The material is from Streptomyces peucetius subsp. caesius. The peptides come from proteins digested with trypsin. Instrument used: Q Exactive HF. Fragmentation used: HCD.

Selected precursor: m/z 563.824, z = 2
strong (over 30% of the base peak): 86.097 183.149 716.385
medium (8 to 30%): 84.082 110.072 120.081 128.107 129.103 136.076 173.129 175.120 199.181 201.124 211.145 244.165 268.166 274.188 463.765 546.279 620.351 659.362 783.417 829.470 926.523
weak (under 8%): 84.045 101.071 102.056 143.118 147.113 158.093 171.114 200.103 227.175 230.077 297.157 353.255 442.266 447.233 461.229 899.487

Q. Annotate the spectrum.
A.
- y1, 175.120
- y4, 546.279
- y5, 659.362
- y6, 716.385
- y7, 829.470
- y8, 926.523
- y8++, 463.765
- b2, 201.124
- y1-NH3, 158.093
- a2, 173.129
- internal LG-CO, 143.118
- internal LG, 171.114
- internal PL-CO, 183.149
- internal PL, 211.145
- internal PLG, 268.166
- imm. L/I, 86.097

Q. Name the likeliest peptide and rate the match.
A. VTPLGLWNAR, 0.99

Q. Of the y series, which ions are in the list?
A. y1, y4, y5, y6, y7 and y8.

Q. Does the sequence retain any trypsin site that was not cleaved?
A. There are none.

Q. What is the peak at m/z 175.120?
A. Identity of m/z 175.120: y1 - the last residue (R), charge 1+.